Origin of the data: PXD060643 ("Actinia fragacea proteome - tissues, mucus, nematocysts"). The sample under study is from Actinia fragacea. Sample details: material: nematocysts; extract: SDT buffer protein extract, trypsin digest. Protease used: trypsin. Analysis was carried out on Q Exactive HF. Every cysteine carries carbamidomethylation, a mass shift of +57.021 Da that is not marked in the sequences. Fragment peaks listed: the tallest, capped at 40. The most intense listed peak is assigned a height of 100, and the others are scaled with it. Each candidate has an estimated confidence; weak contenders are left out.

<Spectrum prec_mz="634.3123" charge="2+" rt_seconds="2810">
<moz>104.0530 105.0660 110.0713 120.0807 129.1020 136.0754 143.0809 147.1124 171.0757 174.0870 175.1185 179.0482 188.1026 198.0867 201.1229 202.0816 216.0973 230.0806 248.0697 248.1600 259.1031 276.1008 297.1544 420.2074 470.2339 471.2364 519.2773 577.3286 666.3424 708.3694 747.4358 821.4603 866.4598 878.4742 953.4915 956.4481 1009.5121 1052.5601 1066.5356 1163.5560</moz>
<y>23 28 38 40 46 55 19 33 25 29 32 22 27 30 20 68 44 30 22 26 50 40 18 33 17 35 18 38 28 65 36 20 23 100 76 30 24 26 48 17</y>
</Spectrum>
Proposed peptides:
- NSGMGLMTITSR: almost certain
Modified residues: none | Chemical formula: C50H90N16O18S2 | Monoisotopic mass: 1266.6060 Da | Error: +3.2 ppm | Bond coverage: 7 of 11 | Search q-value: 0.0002 | Observed mass: 1266.610 Da | Order not shown by the fragments: N1-S2, T8-S11
Marked peaks:
- 175.1185: y1+
- 577.3286: y5+
- 708.3694: y6+
- 821.4603: y7+
- 878.4742: y8+
- 1009.5121: y9+
- 1066.5356: y10+
- 202.0816: b2+
- 259.1031: b3+
- 174.0870: a2+
- 276.1008: internal SGM
- 104.0530: Imm-M